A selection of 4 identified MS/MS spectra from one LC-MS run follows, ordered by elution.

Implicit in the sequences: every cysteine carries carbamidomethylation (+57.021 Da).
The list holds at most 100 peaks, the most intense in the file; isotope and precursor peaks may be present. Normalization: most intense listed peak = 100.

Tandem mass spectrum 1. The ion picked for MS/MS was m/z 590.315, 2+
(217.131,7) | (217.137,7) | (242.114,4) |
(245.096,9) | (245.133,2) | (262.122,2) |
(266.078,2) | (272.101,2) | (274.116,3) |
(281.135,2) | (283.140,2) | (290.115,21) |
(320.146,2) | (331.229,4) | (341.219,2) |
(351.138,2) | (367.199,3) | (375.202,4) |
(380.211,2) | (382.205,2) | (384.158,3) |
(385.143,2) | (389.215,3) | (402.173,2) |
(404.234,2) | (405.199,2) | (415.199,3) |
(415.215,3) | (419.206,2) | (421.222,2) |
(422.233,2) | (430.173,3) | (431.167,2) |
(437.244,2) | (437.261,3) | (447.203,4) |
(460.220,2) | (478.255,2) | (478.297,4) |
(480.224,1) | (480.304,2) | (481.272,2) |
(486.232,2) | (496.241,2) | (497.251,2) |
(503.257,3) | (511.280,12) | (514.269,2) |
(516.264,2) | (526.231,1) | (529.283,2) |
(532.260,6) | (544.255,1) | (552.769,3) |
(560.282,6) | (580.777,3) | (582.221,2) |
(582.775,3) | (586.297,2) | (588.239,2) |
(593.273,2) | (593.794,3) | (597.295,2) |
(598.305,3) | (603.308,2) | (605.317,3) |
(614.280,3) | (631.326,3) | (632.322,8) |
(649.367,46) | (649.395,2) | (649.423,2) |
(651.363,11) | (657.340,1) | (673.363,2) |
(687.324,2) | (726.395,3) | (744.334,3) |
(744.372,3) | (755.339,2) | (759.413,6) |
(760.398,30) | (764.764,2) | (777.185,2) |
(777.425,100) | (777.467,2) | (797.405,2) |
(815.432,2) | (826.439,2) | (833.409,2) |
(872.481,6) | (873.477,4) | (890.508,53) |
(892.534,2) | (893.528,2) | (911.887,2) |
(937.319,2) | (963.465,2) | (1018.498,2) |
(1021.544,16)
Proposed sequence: SAMIQGNFLAK
Reliability: almost certain, 99%
Also possible: none
Observed mass: 1178.615 Da; Stretches of unproven order: S1-A2, G6-N7, L9-K11
Peaks accounted for: 777.43 (y7), 890.51 (y8), 649.37 (y6), 760.40 (y7-NH3), 290.12 (b3), 1021.54 (y9), 511.28 (y9++), 217.14 (internal MI-CO), 375.20 (internal NFL), 478.30 (y4), 331.23 (y3), 389.22 (y7++), 272.10 (b3-H2O), 437.24 (y8-NH3++), 262.12 (a3), 245.13 (internal MI)

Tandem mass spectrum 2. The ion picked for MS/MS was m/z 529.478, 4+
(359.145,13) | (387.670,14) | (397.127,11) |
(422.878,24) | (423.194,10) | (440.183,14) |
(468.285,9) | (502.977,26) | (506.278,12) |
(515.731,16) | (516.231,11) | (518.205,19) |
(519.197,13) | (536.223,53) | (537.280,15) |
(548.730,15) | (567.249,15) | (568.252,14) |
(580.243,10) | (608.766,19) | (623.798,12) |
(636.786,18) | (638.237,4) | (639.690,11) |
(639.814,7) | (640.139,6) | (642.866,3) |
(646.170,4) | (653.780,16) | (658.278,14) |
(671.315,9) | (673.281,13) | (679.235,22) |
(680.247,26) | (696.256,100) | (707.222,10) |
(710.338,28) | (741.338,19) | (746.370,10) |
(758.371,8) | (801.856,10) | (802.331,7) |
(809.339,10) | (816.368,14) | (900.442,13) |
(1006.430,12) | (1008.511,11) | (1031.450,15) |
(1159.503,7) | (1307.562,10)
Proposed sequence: KDEYHEVEEFICNSCR
Reliability: highly likely, 90%
Also possible: none
Observed mass: 2113.883 Da; Stretches of unproven order: K1-H5, V7-E8, N13-R16
Peaks accounted for: 696.26 (y5), 536.22 (y4), 710.34 (b11++), 679.24 (y5-NH3), 518.21 (y4-H2O), 515.73 (b8++), 653.78 (b10++), 673.28 (b5), 519.20 (y4-NH3), 516.23 (b8++ 13C), 809.34 (y6), 580.24 (b9++), 1159.50 (b9), 802.33 (b6)

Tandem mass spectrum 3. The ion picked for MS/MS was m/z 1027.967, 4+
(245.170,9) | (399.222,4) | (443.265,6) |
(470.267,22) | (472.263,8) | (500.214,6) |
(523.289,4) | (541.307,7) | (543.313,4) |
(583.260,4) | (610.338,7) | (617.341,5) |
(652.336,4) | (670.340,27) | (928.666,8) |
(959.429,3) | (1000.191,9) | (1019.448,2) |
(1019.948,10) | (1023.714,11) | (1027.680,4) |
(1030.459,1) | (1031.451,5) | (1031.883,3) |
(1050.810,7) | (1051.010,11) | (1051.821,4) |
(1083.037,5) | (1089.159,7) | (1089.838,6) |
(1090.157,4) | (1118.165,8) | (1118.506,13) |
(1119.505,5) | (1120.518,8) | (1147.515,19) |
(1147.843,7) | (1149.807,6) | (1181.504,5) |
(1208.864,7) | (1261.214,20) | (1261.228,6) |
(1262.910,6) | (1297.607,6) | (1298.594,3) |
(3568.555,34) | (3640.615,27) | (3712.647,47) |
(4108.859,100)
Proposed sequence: LDVAAAESSDAWNNAGTGHSAFCELNYTPEKADGSIDPK
Reliability: highly likely, 90%
Also possible: none
Observed mass: 4107.839 Da; Stretches of unproven order: L1-V3, W12-A15, G16-K39
Peaks accounted for: 4108.86 (precursor), 3568.56 (y33), 670.34 (b7), 470.27 (b5), 1118.51 (y31+++ 13C), 1023.71 (precursor-NH3++++), 1118.17 (y31+++), 1089.16 (y30+++), 541.31 (b6), 1050.81 (y29+++), 1261.23 (y36+++), 1297.61 (y24++), 523.29 (b6-H2O), 652.34 (b7-H2O), 399.22 (b4), 959.43 (b10), 1030.46 (b11)

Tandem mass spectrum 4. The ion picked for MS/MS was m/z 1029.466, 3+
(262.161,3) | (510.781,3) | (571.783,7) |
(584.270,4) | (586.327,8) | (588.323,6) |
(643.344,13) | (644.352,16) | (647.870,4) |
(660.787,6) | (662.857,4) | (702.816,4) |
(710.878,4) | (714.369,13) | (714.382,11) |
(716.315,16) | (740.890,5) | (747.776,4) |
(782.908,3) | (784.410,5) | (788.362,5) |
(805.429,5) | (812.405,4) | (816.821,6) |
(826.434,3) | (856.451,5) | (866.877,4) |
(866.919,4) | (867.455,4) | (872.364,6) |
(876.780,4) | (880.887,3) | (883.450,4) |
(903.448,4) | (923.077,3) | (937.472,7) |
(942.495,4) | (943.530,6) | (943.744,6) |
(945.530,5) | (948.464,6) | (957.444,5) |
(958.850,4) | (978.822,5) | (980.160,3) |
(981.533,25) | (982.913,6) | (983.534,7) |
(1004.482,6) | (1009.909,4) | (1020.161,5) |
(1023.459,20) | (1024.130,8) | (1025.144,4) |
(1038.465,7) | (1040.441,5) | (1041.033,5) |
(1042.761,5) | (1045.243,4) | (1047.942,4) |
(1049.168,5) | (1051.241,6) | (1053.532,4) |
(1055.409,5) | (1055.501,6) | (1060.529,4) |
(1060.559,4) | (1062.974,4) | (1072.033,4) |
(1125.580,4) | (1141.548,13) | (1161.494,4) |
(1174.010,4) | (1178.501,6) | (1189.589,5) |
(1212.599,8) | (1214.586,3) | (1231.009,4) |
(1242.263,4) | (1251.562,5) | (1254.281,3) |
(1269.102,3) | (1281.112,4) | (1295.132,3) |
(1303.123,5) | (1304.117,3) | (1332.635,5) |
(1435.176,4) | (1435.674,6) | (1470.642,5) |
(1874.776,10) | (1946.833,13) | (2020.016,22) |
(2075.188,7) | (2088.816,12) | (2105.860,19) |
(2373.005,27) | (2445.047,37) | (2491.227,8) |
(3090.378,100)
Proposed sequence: GCPWKDSDGDSLLDNVDACPAVAGPVENK
Reliability: highly likely, 90%
Also possible: none
Observed mass: 3085.376 Da; Stretches of unproven order: G1-C2, P3-L13, D14-D17, P20-V22, P25-N28
Peaks accounted for: 2373.01 (b22), 981.53 (y10), 1023.46 (precursor-H2O+++), 2105.86 (b19), 716.32 (b13++), 643.34 (y6), 1141.55 (y11), 2088.82 (b19-NH3), 714.38 (y7), 1874.78 (b17), 586.33 (y5), 1212.60 (y12), 1435.67 (y27++ 13C), 1178.50 (b22-NH3++), 1470.64 (b28++), 1435.18 (y27++), 867.46 (y9-NH3)

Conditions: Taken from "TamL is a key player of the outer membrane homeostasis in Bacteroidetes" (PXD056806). The sample was sourced from Flavobacterium johnsoniae. Sample conditions: medium: CYE medium. Digestion was done with trypsin. Measured on timsTOF Pro.